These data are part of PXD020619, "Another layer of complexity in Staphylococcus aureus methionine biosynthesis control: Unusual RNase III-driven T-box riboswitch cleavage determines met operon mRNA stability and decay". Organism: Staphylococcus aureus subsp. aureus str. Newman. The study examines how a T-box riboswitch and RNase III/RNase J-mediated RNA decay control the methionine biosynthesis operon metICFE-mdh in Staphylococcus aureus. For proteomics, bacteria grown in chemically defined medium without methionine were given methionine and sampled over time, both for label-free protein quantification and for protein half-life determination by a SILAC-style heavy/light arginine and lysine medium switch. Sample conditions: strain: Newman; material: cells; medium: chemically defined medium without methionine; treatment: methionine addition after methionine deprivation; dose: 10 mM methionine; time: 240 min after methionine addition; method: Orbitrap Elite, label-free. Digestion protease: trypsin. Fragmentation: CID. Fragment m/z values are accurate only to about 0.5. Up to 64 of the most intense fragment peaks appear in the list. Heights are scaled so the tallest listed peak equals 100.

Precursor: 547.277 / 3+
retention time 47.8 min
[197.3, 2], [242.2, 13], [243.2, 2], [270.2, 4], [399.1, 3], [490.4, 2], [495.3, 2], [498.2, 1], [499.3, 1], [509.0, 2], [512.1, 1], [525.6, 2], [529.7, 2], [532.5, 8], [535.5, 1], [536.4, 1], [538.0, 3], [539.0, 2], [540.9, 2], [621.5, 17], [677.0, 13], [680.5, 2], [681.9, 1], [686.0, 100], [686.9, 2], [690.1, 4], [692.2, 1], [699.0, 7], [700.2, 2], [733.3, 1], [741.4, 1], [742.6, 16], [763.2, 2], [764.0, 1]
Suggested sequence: (+57.02)-VIEFPNAAKDEHGR 80%
Observed mass: 1638.809 Da
Annotation: 242.2 (a(2)), 270.2 (b(2)), 399.1 (b(3)), 495.3 (y(13)^3), 621.5 (y(11)^2), 677.0 (y(12)-H2O^2), 686.0 (y(12)^2), 742.6 (y(13)^2)